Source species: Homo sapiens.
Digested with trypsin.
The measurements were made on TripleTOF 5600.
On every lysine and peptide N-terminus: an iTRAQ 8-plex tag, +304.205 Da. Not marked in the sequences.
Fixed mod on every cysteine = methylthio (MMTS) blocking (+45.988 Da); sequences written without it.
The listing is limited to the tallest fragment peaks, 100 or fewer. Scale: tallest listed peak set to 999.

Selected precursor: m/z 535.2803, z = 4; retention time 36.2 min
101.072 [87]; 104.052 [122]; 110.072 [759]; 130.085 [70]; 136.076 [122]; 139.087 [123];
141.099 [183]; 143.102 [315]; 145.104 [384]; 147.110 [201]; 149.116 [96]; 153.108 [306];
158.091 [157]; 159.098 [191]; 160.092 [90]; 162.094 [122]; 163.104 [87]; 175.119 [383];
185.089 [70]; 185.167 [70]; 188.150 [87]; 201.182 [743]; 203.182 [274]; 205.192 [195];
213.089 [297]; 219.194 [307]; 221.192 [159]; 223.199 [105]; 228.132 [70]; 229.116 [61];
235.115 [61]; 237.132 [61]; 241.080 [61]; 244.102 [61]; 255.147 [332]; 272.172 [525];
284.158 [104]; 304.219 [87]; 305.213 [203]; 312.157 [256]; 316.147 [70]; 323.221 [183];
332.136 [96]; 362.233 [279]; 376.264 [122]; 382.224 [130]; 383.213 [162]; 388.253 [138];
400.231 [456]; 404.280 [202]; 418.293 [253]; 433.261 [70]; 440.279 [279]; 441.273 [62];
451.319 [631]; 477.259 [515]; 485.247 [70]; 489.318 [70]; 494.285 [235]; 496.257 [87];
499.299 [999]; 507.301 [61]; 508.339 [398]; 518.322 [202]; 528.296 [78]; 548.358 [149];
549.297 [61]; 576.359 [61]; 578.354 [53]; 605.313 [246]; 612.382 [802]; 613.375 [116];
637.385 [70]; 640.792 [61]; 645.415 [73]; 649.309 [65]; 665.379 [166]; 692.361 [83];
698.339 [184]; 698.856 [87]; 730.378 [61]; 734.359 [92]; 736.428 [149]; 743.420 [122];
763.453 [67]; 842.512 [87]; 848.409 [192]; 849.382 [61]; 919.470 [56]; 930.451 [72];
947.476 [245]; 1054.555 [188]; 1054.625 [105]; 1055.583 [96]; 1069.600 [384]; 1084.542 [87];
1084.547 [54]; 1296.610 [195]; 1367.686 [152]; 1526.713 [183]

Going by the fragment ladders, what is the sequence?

For precursor m/z 535.2803 and charge 4+: neutral mass 2137.092 Da.

In the y series, reading runs from the C-terminus and begins at water plus a proton (19.018):
y1 175.119: +156.101 = R
y2 272.172: +97.053 = P
y3 400.231: +128.059 = Q
y4 499.299: +99.068 = V
y5 612.382: +113.083 = L/I
y6 743.420: +131.038 = M
y(n) 1054.555: +311.135 = an unresolved gap
The gap from the last y ion to the whole peptide (MH+) is 1083.54, which corresponds to an unresolved gap

b ladder as read from the N-terminus, with a proton (1.007) as the base:
b1 362.233: +361.226 = G with the terminal +304.21
b2 477.259: +115.026 = D
b3 605.313: +128.054 = Q
b4 734.359: +129.046 = E
b5 848.409: +114.050 = N
b6 947.476: +99.067 = V
b7 1084.542: +137.066 = H
b9 1296.610: +212.068 = a gap, perhaps D + P
b11 1526.713: +230.103 = a gap, perhaps E + T, or M + V

b 1296.610 plus y 743.420 differs from the neutral mass plus two protons by 99.08 = V

Reading, N- to C-terminus: GDQENVH<212.068>VMLVQPR (unresolved stretches are given as masses). Leu and Ile weigh the same, so both are written L.

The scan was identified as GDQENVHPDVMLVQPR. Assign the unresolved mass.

- PD: calculated 212.080, observed 212.068
Peptide mass: 2137.089 Da (calculated).

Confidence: 0.99
Peaks accounted for: imm(Q) at 101.072 | imm(M) at 104.052 | imm(H) at 110.072 | y1-NH3 at 158.091 | y1 at 175.119 | y2-NH3 at 255.147 | y2 at 272.172 | cleaved tag at 305.213 | internal-PDV at 312.157 | b1 at 362.233 | y3 at 400.231 | b2 at 477.259 | y4 at 499.299 | b3 at 605.313 | y5 at 612.382 | b10++ at 698.339 | b4 at 734.359 | y6 at 743.420 | b5 at 848.409 | b6-NH3 at 930.451 | b6 at 947.476 | y9 at 1054.555 | b7 at 1084.542 | b9 at 1296.610 | b11 at 1526.713